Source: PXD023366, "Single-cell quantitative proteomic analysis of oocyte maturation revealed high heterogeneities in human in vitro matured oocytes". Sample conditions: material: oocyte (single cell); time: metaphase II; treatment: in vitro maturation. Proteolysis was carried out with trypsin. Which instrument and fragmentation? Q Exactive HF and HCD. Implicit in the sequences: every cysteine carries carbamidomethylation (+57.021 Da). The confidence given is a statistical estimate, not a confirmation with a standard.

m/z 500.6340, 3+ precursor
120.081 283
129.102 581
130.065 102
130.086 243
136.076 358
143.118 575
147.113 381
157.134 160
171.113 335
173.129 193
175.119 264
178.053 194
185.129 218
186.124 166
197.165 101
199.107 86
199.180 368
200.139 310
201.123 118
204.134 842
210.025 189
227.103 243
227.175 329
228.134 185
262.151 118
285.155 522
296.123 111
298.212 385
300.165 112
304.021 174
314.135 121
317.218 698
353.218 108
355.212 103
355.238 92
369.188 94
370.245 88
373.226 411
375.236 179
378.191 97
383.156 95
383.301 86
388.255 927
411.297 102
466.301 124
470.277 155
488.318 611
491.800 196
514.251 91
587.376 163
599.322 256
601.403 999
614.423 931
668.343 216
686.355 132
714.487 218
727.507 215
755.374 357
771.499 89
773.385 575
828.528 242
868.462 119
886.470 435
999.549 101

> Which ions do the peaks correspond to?
147.11 = y1; 204.13 = y2; 317.22 = y3; 388.26 = y4; 614.42 = y6; 727.51 = y7; 373.23 = b3; 470.28 = b4; 599.32 = b5; 300.17 = b5^2; 686.36 = b6; 773.39 = b7; 886.47 = b8; 999.55 = b9; 129.10 = y1-18; 130.09 = y1-17; 186.12 = y2-18; 370.25 = y4-18; 355.21 = b3-18; 668.34 = b6-18; 755.37 = b7-18; 378.19 = b7-18^2; 868.46 = b8-18; 157.13 = int IA-28; 173.13 = int SL-28; 185.13 = int IA; 199.11 = int PE-28; 199.18 = int LL-28; 201.12 = int SL; 227.10 = int PE; 227.18 = int LL; 296.12 = int PES-18; 298.21 = int LIA; 314.14 = int PES; 411.30 = int LLIA; 514.25 = int PESSL

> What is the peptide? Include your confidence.
KMLPESSLLIALGK
P(correct): 99%
Likely co-fragmented peptide: GLNIILISR, 2+, precursor 499.82. Ions: 171.11 = b2; 175.12 = y1; 262.15 = y2; 285.16 = b3; 375.24 = y3; 488.32 = y4; 601.40 = y5; 714.49 = y6; 828.53 = y7